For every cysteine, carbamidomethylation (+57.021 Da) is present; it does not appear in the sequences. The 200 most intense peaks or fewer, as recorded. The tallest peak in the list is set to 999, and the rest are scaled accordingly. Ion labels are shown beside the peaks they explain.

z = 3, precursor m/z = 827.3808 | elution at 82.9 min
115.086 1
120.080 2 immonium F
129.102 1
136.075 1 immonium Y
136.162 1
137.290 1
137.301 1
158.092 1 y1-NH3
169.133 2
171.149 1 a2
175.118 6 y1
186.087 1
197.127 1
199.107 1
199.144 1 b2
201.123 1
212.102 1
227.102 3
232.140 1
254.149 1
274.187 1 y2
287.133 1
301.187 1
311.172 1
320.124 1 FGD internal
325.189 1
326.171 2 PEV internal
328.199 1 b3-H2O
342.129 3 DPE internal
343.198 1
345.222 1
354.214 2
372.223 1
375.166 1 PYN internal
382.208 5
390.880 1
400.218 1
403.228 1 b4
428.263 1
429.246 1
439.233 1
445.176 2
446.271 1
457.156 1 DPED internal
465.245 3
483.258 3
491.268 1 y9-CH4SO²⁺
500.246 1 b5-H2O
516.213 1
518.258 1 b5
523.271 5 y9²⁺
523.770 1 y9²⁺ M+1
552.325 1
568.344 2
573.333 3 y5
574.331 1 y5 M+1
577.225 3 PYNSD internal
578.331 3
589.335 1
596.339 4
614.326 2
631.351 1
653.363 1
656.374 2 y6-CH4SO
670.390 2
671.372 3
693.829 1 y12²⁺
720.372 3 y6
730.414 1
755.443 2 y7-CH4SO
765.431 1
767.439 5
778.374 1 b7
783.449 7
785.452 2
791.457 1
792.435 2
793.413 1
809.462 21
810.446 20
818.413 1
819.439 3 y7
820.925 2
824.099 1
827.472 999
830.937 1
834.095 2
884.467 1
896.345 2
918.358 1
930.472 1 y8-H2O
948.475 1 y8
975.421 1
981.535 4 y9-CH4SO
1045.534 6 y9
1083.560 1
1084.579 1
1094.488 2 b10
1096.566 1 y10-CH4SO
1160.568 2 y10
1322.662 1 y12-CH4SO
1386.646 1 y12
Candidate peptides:
#1 VVFGDPYNSDPEDPEVM[Oxidation]GIEVR	confident
Calculated monoisotopic mass: 2479.1213 Da
Bonds covered: 13 of 21
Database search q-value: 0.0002
Protein match: Mg-protoporphyrin IX chelatase (ChlI, G9FRT5)
Location: 139-160
Organism: Pisum sativum
Neutral mass: 2479.121 Da

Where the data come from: The biological material was derived from Lathyrus oleraceus. Sample conditions: material: chloroplast membrane fraction; extract: sucrose gradient membrane fraction, in-gel tryptic digest. The proteins had been digested by trypsin. Instrument for these spectra: Orbitrap Eclipse.